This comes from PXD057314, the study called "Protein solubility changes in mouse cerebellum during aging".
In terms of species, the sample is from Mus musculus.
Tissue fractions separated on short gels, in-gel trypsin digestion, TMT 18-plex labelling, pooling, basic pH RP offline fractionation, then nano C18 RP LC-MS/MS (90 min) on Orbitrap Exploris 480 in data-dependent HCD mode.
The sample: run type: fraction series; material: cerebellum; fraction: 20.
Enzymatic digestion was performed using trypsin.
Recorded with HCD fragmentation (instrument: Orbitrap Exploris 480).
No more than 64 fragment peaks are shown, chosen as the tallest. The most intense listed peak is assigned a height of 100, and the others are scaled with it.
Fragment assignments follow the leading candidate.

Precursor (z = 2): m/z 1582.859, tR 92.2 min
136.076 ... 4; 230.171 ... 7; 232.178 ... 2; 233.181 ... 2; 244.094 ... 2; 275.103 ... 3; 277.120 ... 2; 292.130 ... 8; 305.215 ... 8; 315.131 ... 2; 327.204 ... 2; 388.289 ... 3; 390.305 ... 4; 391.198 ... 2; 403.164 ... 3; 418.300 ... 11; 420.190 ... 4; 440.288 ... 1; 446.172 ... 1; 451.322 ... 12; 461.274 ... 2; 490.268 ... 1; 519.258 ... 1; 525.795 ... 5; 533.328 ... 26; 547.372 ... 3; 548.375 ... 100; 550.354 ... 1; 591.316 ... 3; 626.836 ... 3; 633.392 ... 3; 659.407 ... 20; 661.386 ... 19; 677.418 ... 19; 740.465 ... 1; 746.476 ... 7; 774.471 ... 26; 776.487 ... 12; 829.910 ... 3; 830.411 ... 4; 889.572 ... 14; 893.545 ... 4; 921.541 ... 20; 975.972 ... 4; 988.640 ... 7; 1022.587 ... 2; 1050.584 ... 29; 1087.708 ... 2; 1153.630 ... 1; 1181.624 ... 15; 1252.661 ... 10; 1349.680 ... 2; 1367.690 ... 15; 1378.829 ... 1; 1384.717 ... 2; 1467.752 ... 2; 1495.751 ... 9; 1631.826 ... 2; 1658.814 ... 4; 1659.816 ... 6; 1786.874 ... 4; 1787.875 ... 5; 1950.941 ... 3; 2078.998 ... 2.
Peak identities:
y1 +K[+304.2071]: 451.32
y2 +P: 548.38
y3 +E: 677.42
y4 +V: 776.49
y5 +L: 889.57
y6 +V: 988.64
y7 +V: 1087.71
y9 +YQ: 1378.83
b1 +[+304.2071]-L: 418.30
b2 +D: 533.33
b3 +Q: 661.39
b4 +L: 774.47
b5 +F: 921.54
b6 +E: 1050.58
b7 +M: 1181.62
b8 +A: 1252.66
b9 +D: 1367.69
b10 +Q: 1495.75
b11 +Y: 1658.81
b12 +Q: 1786.87
y3-18: 659.41
b9-18: 1349.68
a1: 390.31
a3: 633.39
a4: 746.48
a5: 893.55
a6: 1022.59
a7: 1153.63
a10: 1467.75
internal-DQ: 244.09
internal-FE: 277.12
internal-QY: 292.13
internal-ADQ: 315.13
internal-QVV: 327.20
internal-YQV: 391.20
internal-QYQ: 420.19
internal-QVVL: 440.29
internal-MADQ: 446.17
internal-YQVV: 490.27
internal-QYQV: 519.26
immonium Y: 136.08
intact tag: 305.22
b11+i: 1659.82
b12+i: 1787.88
ID: [+304.2071]-LDQLFEMADQYQYQVVLVEPK[+304.2071] (very high, 99%)
Mods: a TMTpro tag on the N-terminus and a TMTpro tag on K21 | Monoisotopic mass: 3163.6761 Da | Share of listed intensity explained: 89% | Backbone bonds with an ion: 19 of 20 | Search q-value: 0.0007 | Protein's organism: Mus musculus | Stretches of unproven order: Y13-Q14